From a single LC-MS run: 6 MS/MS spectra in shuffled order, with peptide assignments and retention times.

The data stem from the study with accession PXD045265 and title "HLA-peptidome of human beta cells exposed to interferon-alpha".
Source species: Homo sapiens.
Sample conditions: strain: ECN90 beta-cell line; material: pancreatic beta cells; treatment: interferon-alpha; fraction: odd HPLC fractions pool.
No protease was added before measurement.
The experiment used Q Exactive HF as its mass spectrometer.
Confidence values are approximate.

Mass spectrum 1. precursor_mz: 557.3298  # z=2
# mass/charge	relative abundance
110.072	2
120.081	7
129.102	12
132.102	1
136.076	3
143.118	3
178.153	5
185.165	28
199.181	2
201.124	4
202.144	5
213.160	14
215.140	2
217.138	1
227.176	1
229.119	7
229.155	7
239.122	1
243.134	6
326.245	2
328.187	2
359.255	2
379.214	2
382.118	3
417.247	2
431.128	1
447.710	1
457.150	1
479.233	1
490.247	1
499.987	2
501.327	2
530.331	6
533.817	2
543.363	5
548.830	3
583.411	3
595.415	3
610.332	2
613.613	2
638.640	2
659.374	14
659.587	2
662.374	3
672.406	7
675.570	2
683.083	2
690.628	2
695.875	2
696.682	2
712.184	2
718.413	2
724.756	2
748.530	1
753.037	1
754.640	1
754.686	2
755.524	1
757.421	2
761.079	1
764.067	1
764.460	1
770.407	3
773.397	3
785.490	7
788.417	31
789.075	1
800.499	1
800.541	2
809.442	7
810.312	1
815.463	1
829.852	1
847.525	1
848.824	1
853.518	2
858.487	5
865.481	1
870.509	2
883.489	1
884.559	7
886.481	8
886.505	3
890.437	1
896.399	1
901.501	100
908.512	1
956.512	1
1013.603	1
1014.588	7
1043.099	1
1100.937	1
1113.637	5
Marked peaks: [(132.10, "y1 +I"), (417.25, "y3 +RE"), (530.33, "y4 +L"), (659.37, "y5 +E"), (788.42, "y6 +E"), (901.50, "y7 +L"), (1014.59, "y8 +I"), (213.16, "b2 +VI"), (326.25, "b3 +L"), (853.52, "b7"), (243.13, "y2-H2O"), (770.41, "y6-H2O"), (883.49, "y7-H2O"), (185.17, "a2"), (199.18, "IL-CO internal"), (227.18, "IL internal")]
Match: VILEELREI
Probability correct: 99%
RT: 71.7 min

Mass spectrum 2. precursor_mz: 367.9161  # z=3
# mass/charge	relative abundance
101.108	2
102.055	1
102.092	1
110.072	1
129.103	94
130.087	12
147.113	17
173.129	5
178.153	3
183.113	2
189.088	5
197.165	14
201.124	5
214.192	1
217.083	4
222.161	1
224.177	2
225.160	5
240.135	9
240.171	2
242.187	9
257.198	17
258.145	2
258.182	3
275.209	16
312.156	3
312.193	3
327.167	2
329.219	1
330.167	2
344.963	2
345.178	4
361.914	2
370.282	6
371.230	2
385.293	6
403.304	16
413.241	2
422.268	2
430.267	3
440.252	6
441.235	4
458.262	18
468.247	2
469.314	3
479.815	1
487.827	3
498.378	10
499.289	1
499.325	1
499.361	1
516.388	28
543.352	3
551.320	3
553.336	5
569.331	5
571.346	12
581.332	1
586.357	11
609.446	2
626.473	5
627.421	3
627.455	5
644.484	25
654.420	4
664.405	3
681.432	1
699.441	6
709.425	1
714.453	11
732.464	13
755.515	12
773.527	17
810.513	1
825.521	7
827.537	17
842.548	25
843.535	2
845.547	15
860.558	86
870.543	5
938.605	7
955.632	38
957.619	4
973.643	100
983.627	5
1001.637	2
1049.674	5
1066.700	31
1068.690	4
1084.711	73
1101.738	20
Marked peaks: [(147.11, "y1 +K"), (275.21, "y2 +K"), (403.30, "y3 +K"), (516.39, "y4 +L"), (644.48, "y5 +K"), (773.53, "y6 +E"), (860.56, "y7 +S"), (973.64, "y8 +L"), (242.19, "b2 +KL"), (329.22, "b3 +S"), (458.26, "b4 +E"), (586.36, "b5 +K"), (699.44, "b6 +L"), (827.54, "b7 +K"), (955.63, "b8 +K"), (129.10, "y1-H2O"), (130.09, "y1-NH3"), (257.20, "y2-H2O"), (258.18, "y2-NH3"), (385.29, "y3-H2O"), (498.38, "y4-H2O"), (499.36, "y4-NH3"), (627.46, "y5-NH3"), (755.52, "y6-H2O"), (842.55, "y7-H2O"), (843.54, "y7-NH3"), (422.27, "y7-NH3²⁺"), (224.18, "b2-H2O"), (225.16, "b2-NH3"), (312.19, "b3-NH3"), (440.25, "b4-H2O"), (441.24, "b4-NH3"), (569.33, "b5-NH3"), (681.43, "b6-H2O"), (810.51, "b7-NH3"), (938.61, "b8-NH3"), (469.31, "b8-H2O²⁺"), (101.11, "a1"), (214.19, "a2"), (430.27, "a4"), (361.91, "precursor-H2O³⁺"), (1101.74, "precursor"), (173.13, "LS-CO internal"), (183.11, "LS-H2O internal"), (189.09, "SE-CO internal"), (201.12, "LS internal"), (217.08, "SE internal"), (240.14, "EK-H2O internal"), (258.15, "EK internal"), (312.16, "LSE-H2O internal"), (327.17, "SEK-H2O internal"), (330.17, "LSE internal"), (345.18, "SEK internal"), (370.28, "KLK internal"), (371.23, "EKL internal"), (499.33, "EKLK internal"), (102.06, "immonium E")]
Match: KLSEKLKKK
Probability correct: 99%
RT: 20.7 min

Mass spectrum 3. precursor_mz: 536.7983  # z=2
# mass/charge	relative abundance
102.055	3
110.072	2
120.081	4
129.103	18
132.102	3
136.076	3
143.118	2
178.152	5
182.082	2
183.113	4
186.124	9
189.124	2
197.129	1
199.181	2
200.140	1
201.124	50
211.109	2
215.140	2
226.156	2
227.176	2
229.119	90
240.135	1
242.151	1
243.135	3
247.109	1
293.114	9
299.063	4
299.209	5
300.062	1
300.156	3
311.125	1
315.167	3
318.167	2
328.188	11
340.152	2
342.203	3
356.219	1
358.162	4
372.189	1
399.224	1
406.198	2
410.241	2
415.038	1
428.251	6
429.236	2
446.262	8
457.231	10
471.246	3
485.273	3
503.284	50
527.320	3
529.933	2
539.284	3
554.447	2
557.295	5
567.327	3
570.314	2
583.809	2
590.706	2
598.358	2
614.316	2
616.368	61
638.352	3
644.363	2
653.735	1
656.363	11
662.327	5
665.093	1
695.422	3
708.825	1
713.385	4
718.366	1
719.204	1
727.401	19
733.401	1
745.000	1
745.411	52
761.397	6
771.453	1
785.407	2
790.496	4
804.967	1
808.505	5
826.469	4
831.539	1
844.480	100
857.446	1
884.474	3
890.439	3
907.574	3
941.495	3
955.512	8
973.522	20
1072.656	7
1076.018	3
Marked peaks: [(132.10, "y1 +L"), (189.12, "y2 +G"), (318.17, "y3 +E"), (446.26, "y4 +K"), (503.28, "y5 +G"), (616.37, "y6 +I"), (745.41, "y7 +E"), (844.48, "y8 +V"), (973.52, "y9 +E"), (229.12, "b2 +VE"), (328.19, "b3 +V"), (457.23, "b4 +E"), (570.31, "b5 +I"), (884.47, "b8 +GKE"), (941.50, "b9 +G"), (300.16, "y3-H2O"), (428.25, "y4-H2O"), (429.24, "y4-NH3"), (485.27, "y5-H2O"), (598.36, "y6-H2O"), (727.40, "y7-H2O"), (826.47, "y8-H2O"), (955.51, "y9-H2O"), (211.11, "b2-H2O"), (201.12, "a2"), (186.12, "GK internal"), (215.14, "EI-CO internal"), (243.14, "EI internal"), (299.21, "IGK internal"), (315.17, "GKE internal"), (340.15, "EVE-H2O internal"), (342.20, "VEI internal"), (358.16, "EVE internal"), (372.19, "GKEG internal"), (399.22, "VEIG internal"), (471.25, "EVEI internal"), (102.06, "immonium E")]
Match: VEVEIGKEGL
Probability correct: 99%
RT: 54.9 min

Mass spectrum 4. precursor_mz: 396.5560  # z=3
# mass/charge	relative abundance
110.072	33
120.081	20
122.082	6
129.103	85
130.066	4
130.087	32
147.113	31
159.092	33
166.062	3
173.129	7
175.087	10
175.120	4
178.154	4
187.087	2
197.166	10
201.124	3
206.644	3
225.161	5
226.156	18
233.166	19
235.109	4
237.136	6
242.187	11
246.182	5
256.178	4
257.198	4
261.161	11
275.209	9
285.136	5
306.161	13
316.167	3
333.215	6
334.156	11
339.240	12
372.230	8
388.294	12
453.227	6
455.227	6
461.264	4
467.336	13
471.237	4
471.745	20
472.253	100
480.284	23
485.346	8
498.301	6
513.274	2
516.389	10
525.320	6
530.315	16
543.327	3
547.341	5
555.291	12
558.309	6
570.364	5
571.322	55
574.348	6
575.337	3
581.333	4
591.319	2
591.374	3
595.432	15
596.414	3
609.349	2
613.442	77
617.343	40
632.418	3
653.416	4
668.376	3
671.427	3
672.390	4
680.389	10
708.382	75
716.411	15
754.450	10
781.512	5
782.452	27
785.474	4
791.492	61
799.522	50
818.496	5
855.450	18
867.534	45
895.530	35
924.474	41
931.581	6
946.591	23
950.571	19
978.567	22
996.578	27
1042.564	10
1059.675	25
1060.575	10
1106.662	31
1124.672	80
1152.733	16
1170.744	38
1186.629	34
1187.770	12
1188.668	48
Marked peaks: [(147.11, "y1 +K"), (246.18, "y2 +V"), (333.22, "y3 +S"), (480.28, "y4 +F"), (617.34, "y5 +H"), (716.41, "y6 +V"), (472.25, "b4"), (571.32, "b5 +V"), (708.38, "b6 +H"), (855.45, "b7 +F"), (471.75, "b8²⁺ +S"), (129.10, "y1-H2O"), (130.09, "y1-NH3"), (455.23, "b4-NH3"), (924.47, "b8-H2O"), (543.33, "a5"), (680.39, "a6"), (471.24, "VHFS internal"), (110.07, "immonium H"), (120.08, "immonium F")]
Match: RISDVHFSVK
Probability correct: 99%
Probably mixed in: KLFWPKIKK/3 at m/z 396.59, with b2 242.19, y2 275.21, y3 388.29, y4 516.39, b4 575.34, y5 613.44, b5 672.39, y6 799.52, y7 946.59, y8 1059.68
RT: 36.4 min

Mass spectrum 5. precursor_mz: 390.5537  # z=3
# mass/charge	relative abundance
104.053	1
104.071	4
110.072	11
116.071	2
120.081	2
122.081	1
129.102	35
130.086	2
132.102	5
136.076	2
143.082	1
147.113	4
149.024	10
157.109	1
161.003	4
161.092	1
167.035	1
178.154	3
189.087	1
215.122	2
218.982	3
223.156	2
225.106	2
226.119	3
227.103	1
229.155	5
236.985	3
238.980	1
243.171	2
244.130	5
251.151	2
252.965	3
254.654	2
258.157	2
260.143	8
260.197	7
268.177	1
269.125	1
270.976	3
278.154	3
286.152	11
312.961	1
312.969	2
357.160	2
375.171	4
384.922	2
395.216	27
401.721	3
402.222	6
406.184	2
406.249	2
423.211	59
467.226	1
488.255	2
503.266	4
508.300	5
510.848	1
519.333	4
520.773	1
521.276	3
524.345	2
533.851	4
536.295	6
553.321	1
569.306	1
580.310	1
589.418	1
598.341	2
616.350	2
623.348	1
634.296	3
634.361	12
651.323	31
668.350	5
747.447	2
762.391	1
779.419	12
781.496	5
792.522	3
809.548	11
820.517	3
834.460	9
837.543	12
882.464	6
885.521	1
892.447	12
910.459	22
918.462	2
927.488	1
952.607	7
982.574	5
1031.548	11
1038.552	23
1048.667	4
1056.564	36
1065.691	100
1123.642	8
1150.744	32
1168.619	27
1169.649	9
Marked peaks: [(132.10, "y1 +I"), (260.20, "y2 +K"), (519.33, "y4 +KM"), (634.36, "y5 +D"), (747.45, "y6 +I"), (286.15, "b2 +RE"), (423.21, "b3 +H"), (536.30, "b4 +I"), (651.32, "b5 +D"), (779.42, "b6 +K"), (910.46, "b7 +M"), (1038.55, "b8 +K"), (243.17, "y2-NH3"), (616.35, "y5-H2O"), (269.13, "b2-NH3"), (406.18, "b3-NH3"), (634.30, "b5-NH3"), (762.39, "b6-NH3"), (892.45, "b7-H2O"), (258.16, "a2"), (395.22, "a3"), (508.30, "a4"), (882.46, "a7"), (1169.65, "precursor"), (375.17, "DKM internal"), (488.26, "IDKM internal"), (503.27, "DKMK internal"), (104.05, "immonium M"), (110.07, "immonium H")]
Match: REHIDKMKI
Probability correct: 99%
RT: 28.4 min

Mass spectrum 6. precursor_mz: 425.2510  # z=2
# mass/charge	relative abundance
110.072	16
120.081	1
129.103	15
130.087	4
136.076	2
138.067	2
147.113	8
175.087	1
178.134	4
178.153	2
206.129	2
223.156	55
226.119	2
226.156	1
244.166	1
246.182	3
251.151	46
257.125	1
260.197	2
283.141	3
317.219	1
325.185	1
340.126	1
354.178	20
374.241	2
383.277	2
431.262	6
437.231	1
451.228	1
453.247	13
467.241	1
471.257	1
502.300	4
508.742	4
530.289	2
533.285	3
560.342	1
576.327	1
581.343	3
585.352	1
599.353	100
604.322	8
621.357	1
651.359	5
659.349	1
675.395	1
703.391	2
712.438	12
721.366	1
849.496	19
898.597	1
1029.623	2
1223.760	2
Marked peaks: [(147.11, "y1 +K"), (246.18, "y2 +V"), (317.22, "y3 +A"), (374.24, "y4 +G"), (431.26, "y5 +G"), (502.30, "y6 +A"), (599.35, "y7 +P"), (712.44, "y8 +L"), (251.15, "b2 +HL"), (533.29, "b6"), (604.32, "b7 +A"), (703.39, "b8 +V"), (129.10, "y1-H2O"), (130.09, "y1-NH3"), (223.16, "a2"), (576.33, "a7"), (675.40, "a8"), (849.50, "precursor"), (226.12, "PAG internal"), (257.13, "AGGA internal"), (283.14, "PAGG internal"), (354.18, "PAGGA internal"), (453.25, "PAGGAV internal"), (110.07, "immonium H")]
Match: HLPAGGAVK
Probability correct: 99%
RT: 25.7 min